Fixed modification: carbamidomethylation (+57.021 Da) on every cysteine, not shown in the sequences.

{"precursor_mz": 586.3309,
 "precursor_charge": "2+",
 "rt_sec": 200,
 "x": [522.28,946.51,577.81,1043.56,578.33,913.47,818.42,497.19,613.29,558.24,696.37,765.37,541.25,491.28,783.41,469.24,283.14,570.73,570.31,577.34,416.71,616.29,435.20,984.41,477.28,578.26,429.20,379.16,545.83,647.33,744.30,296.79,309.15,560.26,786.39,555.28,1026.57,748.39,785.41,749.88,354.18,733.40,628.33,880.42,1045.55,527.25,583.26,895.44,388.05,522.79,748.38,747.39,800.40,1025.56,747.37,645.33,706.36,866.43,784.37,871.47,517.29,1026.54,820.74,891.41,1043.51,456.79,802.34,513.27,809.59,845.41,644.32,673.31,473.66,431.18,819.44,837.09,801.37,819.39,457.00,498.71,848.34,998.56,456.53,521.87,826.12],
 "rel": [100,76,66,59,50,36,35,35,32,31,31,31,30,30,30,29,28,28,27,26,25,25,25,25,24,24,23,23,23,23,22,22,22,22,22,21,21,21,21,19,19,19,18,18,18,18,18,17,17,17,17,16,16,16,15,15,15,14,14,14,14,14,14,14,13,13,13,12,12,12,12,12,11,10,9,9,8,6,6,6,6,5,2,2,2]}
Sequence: KPKATEEQLK (0.99)
Chemical formula: C51H90N14O17; Monoisotopic mass: 1170.6608 Da; Measured neutral mass: 1170.647 Da
Marked peaks: 517.29 is y4, 747.39 is y6, 818.42 is y7, 946.51 is y8, 1043.56 is y9, 522.28 is y9 2+, 1025.56 is b9, 628.33 is y5-H2O, 1026.54 is y9-NH3, 895.44 is b8-NH3

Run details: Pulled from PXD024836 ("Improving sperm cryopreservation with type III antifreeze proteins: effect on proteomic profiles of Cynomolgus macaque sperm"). Sample details: organism: Macaca fascicularis; material: sperm. Protease: trypsin. Instrument used: timsTOF Pro.